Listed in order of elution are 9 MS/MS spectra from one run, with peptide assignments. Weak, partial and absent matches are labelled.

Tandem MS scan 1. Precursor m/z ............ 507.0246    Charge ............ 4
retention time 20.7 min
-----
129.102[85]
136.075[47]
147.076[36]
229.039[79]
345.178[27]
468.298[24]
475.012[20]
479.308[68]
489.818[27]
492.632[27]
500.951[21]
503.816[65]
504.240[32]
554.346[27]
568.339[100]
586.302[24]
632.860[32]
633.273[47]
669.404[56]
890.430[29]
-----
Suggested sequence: KRRALAAPAAEEKEEARE
P(correct): 90%
Formula: C84H145N29O29
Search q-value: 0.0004
Residues whose order the peaks leave open: K1-A9, E15-E18
Peak assignments:
y4 504.240
y5 633.273
y7 890.430
b9^2 468.298
b10^2 503.816
b11^2 568.339
b12^2 632.860

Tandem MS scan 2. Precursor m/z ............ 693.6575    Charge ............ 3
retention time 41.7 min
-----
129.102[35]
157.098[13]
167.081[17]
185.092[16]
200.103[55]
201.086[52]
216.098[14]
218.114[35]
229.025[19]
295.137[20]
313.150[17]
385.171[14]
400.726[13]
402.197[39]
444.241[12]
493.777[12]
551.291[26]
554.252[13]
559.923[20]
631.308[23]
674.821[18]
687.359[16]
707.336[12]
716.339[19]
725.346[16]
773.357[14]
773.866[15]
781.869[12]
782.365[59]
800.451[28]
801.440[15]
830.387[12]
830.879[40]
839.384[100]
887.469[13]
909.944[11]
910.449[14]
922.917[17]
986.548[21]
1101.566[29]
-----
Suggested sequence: KC(+57.02)REILSVDC(+57.02)STNNPSQA
P(correct): 99%
Formula: C82H139N27O32S2
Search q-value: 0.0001
Residues whose order the peaks leave open: K1-I5, P15-S16, Q17-A18
Peak assignments:
y2 218.114
y4 402.197
b5 687.359
b6 800.451
b6^2 400.726
b7 887.469
b7^2 444.241
b8 986.548
b8^2 493.777
b9 1101.566
b9^2 551.291
b10^2 631.308
b11^2 674.821
b12^2 725.346
b13^2 782.365
b14^2 839.384
y2-H2O 200.103
y2-NH3 201.086
y4-NH3 385.171
b12-H2O^2 716.339
b13-H2O^2 773.357
b13-NH3^2 773.866
b14-H2O^2 830.387
b14-NH3^2 830.879
b16-NH3^2 922.917
PS-CO internal 157.098
PS-H2O internal 167.081
PS internal 185.092
TN internal 216.098
PSQ-H2O internal 295.137
PSQ internal 313.150

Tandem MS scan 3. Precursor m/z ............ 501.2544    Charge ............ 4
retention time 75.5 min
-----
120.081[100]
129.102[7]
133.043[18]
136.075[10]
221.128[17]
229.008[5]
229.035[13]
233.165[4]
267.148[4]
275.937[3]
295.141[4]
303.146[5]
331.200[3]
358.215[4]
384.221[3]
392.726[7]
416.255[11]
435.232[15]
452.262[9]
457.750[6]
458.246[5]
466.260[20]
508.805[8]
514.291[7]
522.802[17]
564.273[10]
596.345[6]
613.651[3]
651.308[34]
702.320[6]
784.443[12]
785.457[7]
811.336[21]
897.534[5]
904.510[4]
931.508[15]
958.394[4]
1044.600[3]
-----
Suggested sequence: KRPPSAFFLFC(+57.02)SEYRP
P(correct): 90%
Formula: C94H136N24O23S
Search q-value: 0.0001
Residues whose order the peaks leave open: K1-F7, Y14-P16
Peak assignments:
y3 435.232
y4 564.273
y5 651.308
y6 811.336
y7 958.394
b7 784.443
b7^2 392.726
b8 931.508
b8^2 466.260
b9 1044.600
b9^2 522.802
b10^2 596.345
b8-NH3^2 457.750
b9-NH3^2 514.291
FF-CO internal 267.148
FF internal 295.141
F immonium 120.081
C(cam) immonium 133.043
Y immonium 136.075

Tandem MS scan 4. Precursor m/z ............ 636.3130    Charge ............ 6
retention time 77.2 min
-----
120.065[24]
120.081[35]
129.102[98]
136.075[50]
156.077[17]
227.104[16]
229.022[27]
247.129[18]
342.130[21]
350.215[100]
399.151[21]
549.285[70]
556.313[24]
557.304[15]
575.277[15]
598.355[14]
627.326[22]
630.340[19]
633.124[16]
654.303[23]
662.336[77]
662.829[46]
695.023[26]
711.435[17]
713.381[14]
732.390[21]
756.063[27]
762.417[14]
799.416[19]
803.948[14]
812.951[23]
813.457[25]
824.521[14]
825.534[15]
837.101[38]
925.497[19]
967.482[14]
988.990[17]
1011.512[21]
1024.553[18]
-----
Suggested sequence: KSKIEDYFPEFARYTTPEDATPEPGEDPRVTRA
P(correct): 60%
Close rivals: something else (40%)
Peak assignments:
y6^2 350.215
y10^2 549.285
y12^2 662.336
b8 1011.512
b16^2 988.990
PED internal 342.130
PGED internal 399.151
F immonium 120.081
Y immonium 136.075

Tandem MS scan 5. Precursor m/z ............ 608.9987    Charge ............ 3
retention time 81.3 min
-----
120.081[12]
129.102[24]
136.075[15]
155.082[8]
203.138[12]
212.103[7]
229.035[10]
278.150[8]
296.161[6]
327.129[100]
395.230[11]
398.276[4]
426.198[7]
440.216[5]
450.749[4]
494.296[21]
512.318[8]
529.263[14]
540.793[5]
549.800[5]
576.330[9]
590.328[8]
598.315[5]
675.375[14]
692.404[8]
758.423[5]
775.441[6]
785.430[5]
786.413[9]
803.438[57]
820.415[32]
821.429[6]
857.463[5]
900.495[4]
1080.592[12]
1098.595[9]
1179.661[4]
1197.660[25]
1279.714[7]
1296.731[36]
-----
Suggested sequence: KVGINYQPPTVVPGGDLA
P(correct): 99%
Formula: C83H133N21O25
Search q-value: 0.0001
Residues whose order the peaks leave open: K1-I4, P9-T10, P13-D16, L17-A18
Peak assignments:
y2 203.138
y6 529.263
b4 398.276
b5 512.318
b6 675.375
b7 803.438
b8 900.495
b8^2 450.749
b10 1098.595
b10^2 549.800
b11 1197.660
b12 1296.731
b7-H2O 785.430
b7-NH3 786.413
b10-H2O 1080.592
b10-H2O^2 540.793
b11-H2O 1179.661
b11-H2O^2 590.328
b12-NH3 1279.714
a7 775.441
PG internal 155.082
PGG internal 212.103
PPT-H2O internal 278.150
PPT internal 296.161
PGGD internal 327.129
PPTV internal 395.230
PGGDL internal 440.216
PPTVV internal 494.296
Y immonium 136.075

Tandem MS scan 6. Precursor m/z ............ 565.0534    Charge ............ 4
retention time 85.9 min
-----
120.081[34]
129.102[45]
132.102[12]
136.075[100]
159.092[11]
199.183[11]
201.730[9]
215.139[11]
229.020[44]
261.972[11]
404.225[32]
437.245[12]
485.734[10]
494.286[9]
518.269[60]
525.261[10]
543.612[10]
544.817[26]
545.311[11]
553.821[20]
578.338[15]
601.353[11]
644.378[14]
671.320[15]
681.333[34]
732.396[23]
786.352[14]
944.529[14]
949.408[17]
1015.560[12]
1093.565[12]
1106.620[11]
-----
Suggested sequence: KNVVHQLSVTLEDLYNGATR
P(correct): 90%
Formula: C98H161N29O32
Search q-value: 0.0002
Residues whose order the peaks leave open: K1-H5, Q6-T10, L11-D13, G17-R20
Peak assignments:
y4 404.225
y5 518.269
y6 681.333
b5 578.338
b10 1106.620
b10^2 553.821
b13^2 732.396
b9-H2O^2 494.286
b10-H2O^2 544.817
b10-NH3^2 545.311
b11-H2O^2 601.353
TL internal 215.139
Y immonium 136.075

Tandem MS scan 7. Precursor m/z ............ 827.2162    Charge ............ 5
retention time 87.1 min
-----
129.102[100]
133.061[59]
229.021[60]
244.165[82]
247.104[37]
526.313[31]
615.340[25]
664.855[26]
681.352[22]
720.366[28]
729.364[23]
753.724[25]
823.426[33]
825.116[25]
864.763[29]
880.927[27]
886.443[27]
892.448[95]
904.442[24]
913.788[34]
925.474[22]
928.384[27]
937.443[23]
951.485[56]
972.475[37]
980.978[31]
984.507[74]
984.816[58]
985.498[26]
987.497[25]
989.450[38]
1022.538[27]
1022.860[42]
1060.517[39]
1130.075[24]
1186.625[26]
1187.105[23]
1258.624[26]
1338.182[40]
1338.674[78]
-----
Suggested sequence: KQELTEKDATIASLEETNRTLTSDVANLANEKEELNN
P(correct): 90%
Formula: C171H287N49O69
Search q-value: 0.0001
Residues whose order the peaks leave open: K1-E6, K7-A12, S13-T20, T22-D24, A26-A29, N30-L35
Peak assignments:
y1 133.061
y2 247.104
y8 989.450
y16^2 880.927
y17^2 937.443
b6 729.364
b12^2 664.855
b20^2 1130.075
b20^3 753.724
b21^2 1186.625
b24^2 1338.182
b24^3 892.448
b25^3 925.474
y13-H2O^2 720.366
b24^2+i 1338.674

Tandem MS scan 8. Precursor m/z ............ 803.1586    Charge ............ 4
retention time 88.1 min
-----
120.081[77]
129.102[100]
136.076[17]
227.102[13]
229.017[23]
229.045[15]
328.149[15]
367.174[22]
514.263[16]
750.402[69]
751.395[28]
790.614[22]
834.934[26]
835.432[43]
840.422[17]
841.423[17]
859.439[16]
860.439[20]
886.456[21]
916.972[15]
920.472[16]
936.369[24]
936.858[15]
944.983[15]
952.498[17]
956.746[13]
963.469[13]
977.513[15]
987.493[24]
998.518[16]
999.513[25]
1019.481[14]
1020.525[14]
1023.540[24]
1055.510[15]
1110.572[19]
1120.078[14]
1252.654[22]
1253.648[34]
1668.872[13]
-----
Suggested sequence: (+42.01)-SKQQPTQFINPETPGYVGFANLPNQVHR
P(correct): 90%
Formula: C144H217N41O43
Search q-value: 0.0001
Residues whose order the peaks leave open: S1-Q4, P5-Q7, I9-N10, P11-T13, P14-V17, G18-L22, P23-R28
Peak assignments:
y6 750.402
y11 1252.654
y15 1668.872
y15^2 834.934
y18^2 998.518
b4 514.263
b7 840.422
b8 987.493
PET internal 328.149
F immonium 120.081
Y immonium 136.076
y15^2+i 835.432
b7+i 841.423

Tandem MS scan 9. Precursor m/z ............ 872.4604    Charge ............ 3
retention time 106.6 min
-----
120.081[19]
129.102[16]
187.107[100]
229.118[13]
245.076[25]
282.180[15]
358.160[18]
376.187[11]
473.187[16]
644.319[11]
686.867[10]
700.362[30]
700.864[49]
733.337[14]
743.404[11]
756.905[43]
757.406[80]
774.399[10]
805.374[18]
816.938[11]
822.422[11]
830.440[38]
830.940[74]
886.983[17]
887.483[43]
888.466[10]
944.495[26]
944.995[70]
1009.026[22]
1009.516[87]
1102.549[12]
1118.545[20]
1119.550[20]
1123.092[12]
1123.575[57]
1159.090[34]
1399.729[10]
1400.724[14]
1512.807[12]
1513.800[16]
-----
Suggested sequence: KAFEEAEKNAPAIIFIDELDAIAP
P(correct): 90%
Formula: C120H187N27O38
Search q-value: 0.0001
Residues whose order the peaks leave open: K1-E7, K8-A10, P11-I13, L19-I22, A23-P24
Peak assignments:
y2 187.107
b7 805.374
b10 1118.545
b13 1399.729
b13^2 700.362
b14 1512.807
b14^2 756.905
b15^2 830.440
b16^2 886.983
b17^2 944.495
b18^2 1009.026
y3-H2O 282.180
IDE internal 358.160
FID internal 376.187
DELD internal 473.187
F immonium 120.081
b13^2+i 700.864
b15^2+i 830.940
b10+i 1119.550
b13+i 1400.724
b14+i 1513.800

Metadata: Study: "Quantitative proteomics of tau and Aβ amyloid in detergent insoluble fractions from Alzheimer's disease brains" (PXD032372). The sample originates from Homo sapiens. Sample details: material: frontal cortex; clinical group: Alzheimer's disease. enzyme=Lys-N. MS/MS on Orbitrap Eclipse, fragmentation by HCD.